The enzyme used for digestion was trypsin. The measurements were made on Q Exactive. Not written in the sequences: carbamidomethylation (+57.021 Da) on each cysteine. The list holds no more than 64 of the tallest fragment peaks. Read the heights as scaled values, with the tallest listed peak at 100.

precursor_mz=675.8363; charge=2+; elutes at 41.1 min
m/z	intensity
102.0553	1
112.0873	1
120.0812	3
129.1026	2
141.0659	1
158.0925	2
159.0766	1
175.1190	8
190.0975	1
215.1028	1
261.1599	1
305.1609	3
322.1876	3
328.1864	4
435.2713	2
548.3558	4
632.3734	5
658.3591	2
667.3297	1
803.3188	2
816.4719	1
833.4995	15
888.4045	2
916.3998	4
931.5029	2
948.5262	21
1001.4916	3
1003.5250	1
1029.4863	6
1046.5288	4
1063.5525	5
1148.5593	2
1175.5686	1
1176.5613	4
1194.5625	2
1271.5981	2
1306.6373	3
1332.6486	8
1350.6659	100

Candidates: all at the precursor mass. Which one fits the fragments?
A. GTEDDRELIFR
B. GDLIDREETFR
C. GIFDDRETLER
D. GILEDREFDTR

Best fit: A
Matched b and y ions per candidate: 12 for A, 4 for B, 2 for C and 2 for D.

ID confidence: near certain, 99%
Ions assigned:
| m/z | ion |
|---|---|
| 102.0553 | E immonium |
| 112.0873 | R-NH3 immonium |
| 120.0812 | F immonium |
| 141.0659 | b2-H2O |
| 158.0925 | y1-NH3 |
| 159.0766 | b2 |
| 175.1190 | y1 |
| 261.1599 | internal IF |
| 305.1609 | y2-NH3 |
| 322.1876 | y2 |
| 435.2713 | y3 |
| 548.3558 | y4 |
| 667.3297 | prec-NH3++ |
| 803.3188 | b7 |
| 816.4719 | y6-NH3 |
| 833.4995 | y6 |
| 888.4045 | a8 |
| 916.3998 | b8 |
| 931.5029 | y7-NH3 |
| 948.5262 | y7 |
| 1001.4916 | a9 |
| 1029.4863 | b9 |
| 1046.5288 | y8-NH3 |
| 1063.5525 | y8 |
| 1148.5593 | a10 |
| 1175.5686 | y9-NH3 |
| 1176.5613 | b10 |
| 1350.6659 | prec |